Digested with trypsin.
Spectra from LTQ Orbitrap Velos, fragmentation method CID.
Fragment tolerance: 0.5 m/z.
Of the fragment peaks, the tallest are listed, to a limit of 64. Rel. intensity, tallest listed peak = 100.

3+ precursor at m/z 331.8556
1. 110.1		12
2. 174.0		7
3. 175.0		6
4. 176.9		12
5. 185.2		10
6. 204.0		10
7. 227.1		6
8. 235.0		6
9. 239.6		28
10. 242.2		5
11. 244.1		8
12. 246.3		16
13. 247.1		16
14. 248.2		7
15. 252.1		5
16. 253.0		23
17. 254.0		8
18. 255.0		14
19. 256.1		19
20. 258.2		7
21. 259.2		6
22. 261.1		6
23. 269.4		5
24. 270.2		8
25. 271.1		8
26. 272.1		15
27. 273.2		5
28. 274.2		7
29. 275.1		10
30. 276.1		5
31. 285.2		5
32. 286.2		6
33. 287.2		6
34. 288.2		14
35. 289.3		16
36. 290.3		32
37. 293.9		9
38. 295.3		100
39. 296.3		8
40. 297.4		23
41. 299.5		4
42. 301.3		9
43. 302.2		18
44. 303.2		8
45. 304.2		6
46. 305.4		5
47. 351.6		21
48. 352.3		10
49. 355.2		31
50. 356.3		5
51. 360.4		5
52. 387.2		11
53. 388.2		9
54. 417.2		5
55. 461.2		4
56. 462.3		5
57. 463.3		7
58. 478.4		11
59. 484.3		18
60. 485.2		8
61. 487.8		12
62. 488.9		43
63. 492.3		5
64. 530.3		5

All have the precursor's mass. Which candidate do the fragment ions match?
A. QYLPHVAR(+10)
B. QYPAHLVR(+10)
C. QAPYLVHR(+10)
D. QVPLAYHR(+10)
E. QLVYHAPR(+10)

Select A (QYLPHVAR(+10)).

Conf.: confident, 99%
Marked peaks:
ion	m/z
y5(2+)	295.3
y3	355.2
y2	256.1
H immonium	110.1
b3-18	387.2
b2-17	275.1
y1	185.2
y4	492.3
y3 13C	356.3